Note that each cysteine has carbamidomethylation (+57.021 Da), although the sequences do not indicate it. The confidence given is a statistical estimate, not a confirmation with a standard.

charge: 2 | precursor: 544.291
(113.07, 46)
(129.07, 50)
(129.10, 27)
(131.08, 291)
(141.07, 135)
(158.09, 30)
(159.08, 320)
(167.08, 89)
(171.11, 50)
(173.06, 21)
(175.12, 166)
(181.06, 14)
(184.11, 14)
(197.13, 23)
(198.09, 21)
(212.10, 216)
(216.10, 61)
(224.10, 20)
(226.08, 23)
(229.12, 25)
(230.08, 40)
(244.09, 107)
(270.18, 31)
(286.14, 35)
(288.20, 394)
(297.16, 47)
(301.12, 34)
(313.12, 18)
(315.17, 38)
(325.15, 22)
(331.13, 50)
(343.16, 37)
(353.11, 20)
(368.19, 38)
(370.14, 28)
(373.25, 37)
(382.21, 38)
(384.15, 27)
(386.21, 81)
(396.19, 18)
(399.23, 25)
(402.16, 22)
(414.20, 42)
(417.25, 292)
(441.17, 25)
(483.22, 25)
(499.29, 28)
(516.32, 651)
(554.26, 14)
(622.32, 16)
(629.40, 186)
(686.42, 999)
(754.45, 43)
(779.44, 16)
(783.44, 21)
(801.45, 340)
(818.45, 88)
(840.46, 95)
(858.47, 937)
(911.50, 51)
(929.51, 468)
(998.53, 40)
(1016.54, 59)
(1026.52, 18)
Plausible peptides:
1. ASAGDGLVELR (confidence 0.99)
Modified residues: none
Elemental formula: C45H78N14O17
Calculated monoisotopic mass: 1086.5669 Da
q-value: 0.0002
Observed mass: 1086.567 Da
Cleavage: one end was not made by the enzyme
Identified fragments:
(113.07, 46) = none
(129.07, 50) = internal AG
(129.10, 27) = none
(131.08, 291) = a2
(141.07, 135) = b2-18
(158.09, 30) = y1-17
(159.08, 320) = b2
(167.08, 89) = none
(171.11, 50) = internal GL
(173.06, 21) = internal GD
(175.12, 166) = y1
(181.06, 14) = none
(184.11, 14) = none
(197.13, 23) = none
(198.09, 21) = internal SAG-18
(212.10, 216) = b3-18
(216.10, 61) = internal SAG
(224.10, 20) = none
(226.08, 23) = none
(229.12, 25) = internal VE
(230.08, 40) = internal GDG
(244.09, 107) = internal AGD
(270.18, 31) = internal GLV
(286.14, 35) = internal DGL
(288.20, 394) = y2
(297.16, 47) = none
(301.12, 34) = internal AGDG
(313.12, 18) = none
(315.17, 38) = none
(325.15, 22) = none
(331.13, 50) = internal SAGD
(343.16, 37) = internal GDGL
(353.11, 20) = none
(368.19, 38) = none
(370.14, 28) = none
(373.25, 37) = none
(382.21, 38) = none
(384.15, 27) = b5-18
(386.21, 81) = none
(396.19, 18) = none
(399.23, 25) = y3-18
(402.16, 22) = b5
(414.20, 42) = none
(417.25, 292) = y3
(441.17, 25) = b6-18
(483.22, 25) = none
(499.29, 28) = y4-17
(516.32, 651) = y4
(554.26, 14) = b7-18
(622.32, 16) = none
(629.40, 186) = y5
(686.42, 999) = y6
(754.45, 43) = none
(779.44, 16) = none
(783.44, 21) = y7-18
(801.45, 340) = y7
(818.45, 88) = none
(840.46, 95) = y8-18
(858.47, 937) = y8
(911.50, 51) = y9-18
(929.51, 468) = y9
(998.53, 40) = y10-18
(1016.54, 59) = y10
(1026.52, 18) = none

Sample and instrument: The material is from Caenorhabditis elegans. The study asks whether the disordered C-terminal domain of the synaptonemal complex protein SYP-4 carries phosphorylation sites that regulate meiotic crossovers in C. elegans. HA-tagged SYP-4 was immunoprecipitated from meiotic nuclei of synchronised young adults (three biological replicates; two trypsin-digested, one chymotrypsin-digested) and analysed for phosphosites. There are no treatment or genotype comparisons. Conditions of this sample: strain: syp-4::ha(ie29); gfp::cosa-1(meIs8); genotype: HA-tagged SYP-4, GFP-tagged COSA-1; material: meiotic nuclei from germline; time: young adult (48 hours after L1); medium: peptone-enriched nematode growth medium with E. coli OP50; treatment: bait: anti-HA antibody (SYP-4::HA); extract: anti-HA immunoprecipitation, in-gel digestion. The proteins were cleaved with chymotrypsin.